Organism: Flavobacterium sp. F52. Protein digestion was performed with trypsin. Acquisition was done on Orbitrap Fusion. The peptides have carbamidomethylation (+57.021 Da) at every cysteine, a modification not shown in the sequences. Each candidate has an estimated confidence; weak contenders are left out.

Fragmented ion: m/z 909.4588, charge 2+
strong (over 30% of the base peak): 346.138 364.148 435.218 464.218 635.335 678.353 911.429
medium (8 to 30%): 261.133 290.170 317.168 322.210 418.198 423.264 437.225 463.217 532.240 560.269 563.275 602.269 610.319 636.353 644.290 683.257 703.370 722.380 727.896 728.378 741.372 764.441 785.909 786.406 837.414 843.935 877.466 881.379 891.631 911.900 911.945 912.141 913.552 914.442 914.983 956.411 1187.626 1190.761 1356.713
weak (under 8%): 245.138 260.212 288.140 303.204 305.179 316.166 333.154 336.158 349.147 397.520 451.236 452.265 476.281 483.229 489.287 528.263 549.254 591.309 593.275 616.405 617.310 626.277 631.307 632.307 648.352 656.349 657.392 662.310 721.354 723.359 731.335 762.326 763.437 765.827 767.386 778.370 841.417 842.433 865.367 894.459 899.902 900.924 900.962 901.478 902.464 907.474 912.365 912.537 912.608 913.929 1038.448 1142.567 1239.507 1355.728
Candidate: FTDVPAFYNKPDYIK (confidence 0.99)
Elemental formula: C88H124N18O24
Theoretical neutral mass: 1816.9036 Da
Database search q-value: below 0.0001
Measured neutral mass: 1816.903 Da
Stretches of unproven order: F1-D3, P11-D12, Y13-K15
Annotation: [(423.264, "y3"), (635.335, "y5"), (763.437, "y6"), (877.466, "y7"), (1187.626, "y9"), (678.353, "y11++"), (727.896, "y12++"), (364.148, "b3"), (463.217, "b4"), (560.269, "b5"), (631.307, "b6"), (778.370, "b7"), (346.138, "b3-H2O"), (1038.448, "b9-NH3"), (632.307, "b11-NH3++"), (336.158, "a3"), (900.962, "prec-NH3++"), (316.166, "int PAF")]